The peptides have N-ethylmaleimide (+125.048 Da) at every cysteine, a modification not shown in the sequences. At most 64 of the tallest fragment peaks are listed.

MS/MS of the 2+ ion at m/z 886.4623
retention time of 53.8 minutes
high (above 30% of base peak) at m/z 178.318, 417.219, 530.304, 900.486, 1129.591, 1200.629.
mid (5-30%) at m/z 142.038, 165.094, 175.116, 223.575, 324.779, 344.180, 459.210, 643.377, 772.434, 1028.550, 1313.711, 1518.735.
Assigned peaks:
mz,ion
175.12,y1
417.22,y3
530.30,y4
772.43,y6
900.49,y7
1028.55,y8
1129.59,y9
1200.63,y10
1313.71,y11
459.21,b4
344.18,int. TEL
Possible sequences:
  LDTELATQQEIINQR (confidence 99%)
Mods: none
Formula: C74H126N22O28
Matched intensity: 79%

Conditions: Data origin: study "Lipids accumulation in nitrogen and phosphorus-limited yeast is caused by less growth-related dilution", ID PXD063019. Organisms in this study: Yarrowia lipolytica and Rhodotorula toruloides. The sample: strain: IFO0880; material: cells; method: label-free data-dependent acquisition, Orbitrap Fusion Lumos. enzyme=trypsin. Fragmentation mode: HCD.